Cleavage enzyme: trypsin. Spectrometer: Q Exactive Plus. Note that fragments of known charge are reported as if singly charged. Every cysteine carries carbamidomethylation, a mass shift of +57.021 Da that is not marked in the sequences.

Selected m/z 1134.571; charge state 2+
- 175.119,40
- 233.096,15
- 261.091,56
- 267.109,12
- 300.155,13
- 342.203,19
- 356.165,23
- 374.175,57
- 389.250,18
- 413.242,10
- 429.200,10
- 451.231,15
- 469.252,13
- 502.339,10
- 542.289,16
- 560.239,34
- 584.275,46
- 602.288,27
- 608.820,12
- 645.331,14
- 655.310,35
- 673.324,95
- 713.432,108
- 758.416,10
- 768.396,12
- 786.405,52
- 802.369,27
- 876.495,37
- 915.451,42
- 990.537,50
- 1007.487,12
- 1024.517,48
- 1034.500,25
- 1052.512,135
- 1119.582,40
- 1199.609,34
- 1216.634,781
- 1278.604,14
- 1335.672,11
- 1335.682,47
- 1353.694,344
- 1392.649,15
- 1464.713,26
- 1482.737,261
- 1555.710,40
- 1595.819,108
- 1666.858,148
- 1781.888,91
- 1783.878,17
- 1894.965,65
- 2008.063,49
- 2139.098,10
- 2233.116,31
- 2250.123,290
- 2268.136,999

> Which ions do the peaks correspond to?
y(1)+: 175.119
y(3)+: 389.250
y(4)+: 502.339
y(6)+: 713.432
y(7)+: 876.495
y(8)+: 990.537
y(9)+: 1119.582
y(10)+: 1216.634
y(10)++: 608.820
y(11)+: 1353.694
y(12)+: 1482.737
y(13)+: 1595.819
y(14)+: 1666.858
y(15)+: 1781.888
y(16)+: 1894.965
y(17)+: 2008.063
y(18)+: 2139.098
b(2)+: 261.091
b(3)+: 374.175
b(5)+: 602.288
b(6)+: 673.324
b(7)+: 786.405
b(8)+: 915.451
b(9)+: 1052.512
b(11)+: 1278.604
b(12)+: 1392.649
b(13)+: 1555.710
y(10)-NH3+: 1199.609
y(11)-H2O+: 1335.682
y(12)-H2O+: 1464.713
b(3)-H2O+: 356.165
b(4)-H2O+: 469.252
b(5)-H2O+: 584.275
b(6)-H2O+: 655.310
b(7)-H2O+: 768.396
b(9)-H2O+: 1034.500
a(2)+: 233.096
a(6)+: 645.331
a(7)+: 758.416
a(9)+: 1024.517
p+: 2268.136
int. EH: 267.109
int. LDA: 300.155
int. LLD: 342.203
int. LLDA: 413.242
int. DAIE: 429.200
int. AIEH: 451.231

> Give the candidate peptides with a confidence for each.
{"EMLLDAIEHPENYPNLTIR": "very strong"}

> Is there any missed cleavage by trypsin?
Zero.

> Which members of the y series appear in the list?
y1, y3, y4, y6, y7, y8, y9, y10, y11, y12, y13, y14, y15, y16, y17 and y18.

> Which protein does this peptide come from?
Formate acetyltransferase (pflB, A0A7H8UCN3), residues 718 to 736.

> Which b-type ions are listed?
b2, b3, b5, b6, b7, b8, b9, b11, b12 and b13.